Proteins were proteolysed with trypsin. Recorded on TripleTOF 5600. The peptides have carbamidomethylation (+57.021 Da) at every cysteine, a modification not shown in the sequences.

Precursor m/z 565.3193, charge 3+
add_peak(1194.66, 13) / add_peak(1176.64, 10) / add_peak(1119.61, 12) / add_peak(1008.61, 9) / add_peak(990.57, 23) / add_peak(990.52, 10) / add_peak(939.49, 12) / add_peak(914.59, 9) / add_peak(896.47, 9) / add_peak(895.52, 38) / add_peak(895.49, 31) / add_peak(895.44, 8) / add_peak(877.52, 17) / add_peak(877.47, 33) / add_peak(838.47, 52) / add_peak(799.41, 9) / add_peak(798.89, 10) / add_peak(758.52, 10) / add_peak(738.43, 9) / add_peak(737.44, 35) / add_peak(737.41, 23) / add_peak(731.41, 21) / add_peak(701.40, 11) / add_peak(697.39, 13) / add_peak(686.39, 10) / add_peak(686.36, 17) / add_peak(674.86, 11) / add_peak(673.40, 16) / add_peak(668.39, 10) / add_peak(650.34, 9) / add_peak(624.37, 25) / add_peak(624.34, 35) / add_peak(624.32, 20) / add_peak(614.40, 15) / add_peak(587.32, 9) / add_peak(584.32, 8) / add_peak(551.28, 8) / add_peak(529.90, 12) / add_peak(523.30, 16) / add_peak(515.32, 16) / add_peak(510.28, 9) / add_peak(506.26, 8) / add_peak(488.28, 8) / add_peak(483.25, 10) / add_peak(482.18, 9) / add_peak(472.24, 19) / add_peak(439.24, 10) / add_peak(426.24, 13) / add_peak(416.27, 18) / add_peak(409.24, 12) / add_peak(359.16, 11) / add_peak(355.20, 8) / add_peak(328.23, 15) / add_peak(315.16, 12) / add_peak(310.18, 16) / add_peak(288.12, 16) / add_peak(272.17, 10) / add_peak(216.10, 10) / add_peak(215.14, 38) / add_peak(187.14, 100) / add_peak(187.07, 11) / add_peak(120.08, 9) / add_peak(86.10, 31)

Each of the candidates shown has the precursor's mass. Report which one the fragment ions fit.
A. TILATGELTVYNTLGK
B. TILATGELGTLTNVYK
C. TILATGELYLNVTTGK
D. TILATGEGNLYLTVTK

Pick B, TILATGELGTLTNVYK. Totals of matched b and y ions: 4 for A, 9 for B, 5 for C and 3 for D.

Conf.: confident
Labelled peaks:
187.14 → a2
838.47 → y7
215.14 → b2
624.34 → y5
877.47 → y8-H2O
86.10 → immonium L/I
895.49 → y8
737.41 → y6
990.57 → y9-H2O
731.41 → y14-H2O 2+
686.36 → b7
288.12 → int. TGE
310.18 → y2
328.23 → b3
1119.61 → y10-H2O
409.24 → y3
674.86 → y13-H2O 2+
187.07 → int. GE
216.10 → int. TN
439.24 → y8-H2O 2+
1176.64 → y11-H2O
506.26 → y4-NH3